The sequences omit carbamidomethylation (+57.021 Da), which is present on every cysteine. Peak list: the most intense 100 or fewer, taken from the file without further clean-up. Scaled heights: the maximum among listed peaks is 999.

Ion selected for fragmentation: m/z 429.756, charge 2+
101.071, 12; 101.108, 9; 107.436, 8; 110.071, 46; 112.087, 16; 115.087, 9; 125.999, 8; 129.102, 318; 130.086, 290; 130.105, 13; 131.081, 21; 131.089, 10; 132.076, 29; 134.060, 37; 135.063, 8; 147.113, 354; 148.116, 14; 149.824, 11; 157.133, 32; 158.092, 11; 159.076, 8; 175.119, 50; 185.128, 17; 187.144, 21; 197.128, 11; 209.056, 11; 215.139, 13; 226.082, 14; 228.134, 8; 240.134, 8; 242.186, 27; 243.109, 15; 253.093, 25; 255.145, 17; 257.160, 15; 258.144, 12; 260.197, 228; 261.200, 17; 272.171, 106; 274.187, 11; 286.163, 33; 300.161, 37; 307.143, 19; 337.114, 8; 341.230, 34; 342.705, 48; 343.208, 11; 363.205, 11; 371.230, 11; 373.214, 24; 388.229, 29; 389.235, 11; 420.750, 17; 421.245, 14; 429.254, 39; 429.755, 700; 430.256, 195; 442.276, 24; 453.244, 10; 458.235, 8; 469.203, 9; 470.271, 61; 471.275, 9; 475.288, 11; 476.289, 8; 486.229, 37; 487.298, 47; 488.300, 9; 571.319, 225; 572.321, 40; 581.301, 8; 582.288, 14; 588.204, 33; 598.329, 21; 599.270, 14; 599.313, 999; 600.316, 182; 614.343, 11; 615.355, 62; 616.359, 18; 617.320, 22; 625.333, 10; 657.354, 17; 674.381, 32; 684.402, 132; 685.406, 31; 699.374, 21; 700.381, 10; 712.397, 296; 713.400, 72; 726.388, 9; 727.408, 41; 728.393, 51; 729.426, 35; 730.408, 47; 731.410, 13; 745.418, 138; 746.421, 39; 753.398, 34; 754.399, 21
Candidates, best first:
#1 IAREEIK, probability 0.90
#2 LAREEIK, probability 0.10
Formula: C37H67N11O12
Monoisotopic mass: 857.4971 Da
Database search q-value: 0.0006
Identified fragments (first sequence):
m/z 147.113: y1
m/z 260.197: y2
m/z 674.381: y5
m/z 745.418: y6
m/z 373.214: y6(2+)
m/z 185.128: b2
m/z 341.230: b3
m/z 470.271: b4
m/z 599.313: b5
m/z 300.161: b5(2+)
m/z 712.397: b6
m/z 129.102: y1-H2O
m/z 130.086: y1-NH3
m/z 242.186: y2-H2O
m/z 371.230: y3-H2O
m/z 657.354: y5-NH3
m/z 727.408: y6-H2O
m/z 728.393: y6-NH3
m/z 453.244: b4-NH3
m/z 581.301: b5-H2O
m/z 582.288: b5-NH3
m/z 157.133: a2
m/z 442.276: a4
m/z 571.319: a5
m/z 684.402: a6
m/z 420.750: prec-H2O(2+)
m/z 421.245: prec-NH3(2+)
m/z 429.755: prec(2+)
m/z 486.229: int AREE
m/z 101.108: imm(K)
m/z 112.087: imm(R-NH3)
m/z 130.105: y1-H2O+i
m/z 131.089: y1-NH3+i
m/z 148.116: y1+i
m/z 261.200: y2+i
m/z 430.256: prec(2+)+i
m/z 471.275: b4+i
m/z 572.321: a5+i
m/z 600.316: b5+i
m/z 685.406: a6+i
m/z 713.400: b6+i
m/z 746.421: y6+i

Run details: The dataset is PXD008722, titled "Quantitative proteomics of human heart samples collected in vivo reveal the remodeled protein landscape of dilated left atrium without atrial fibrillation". Source organism: Homo sapiens. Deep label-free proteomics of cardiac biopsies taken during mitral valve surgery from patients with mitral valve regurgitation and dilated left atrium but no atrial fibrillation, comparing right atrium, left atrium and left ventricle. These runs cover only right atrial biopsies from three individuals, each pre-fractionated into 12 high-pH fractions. Sample conditions: material: right atrium biopsy; clinical group: mitral valve regurgitation; fraction: 9. For digestion, trypsin was used. Fragmentation by HCD; spectra measured on Q Exactive.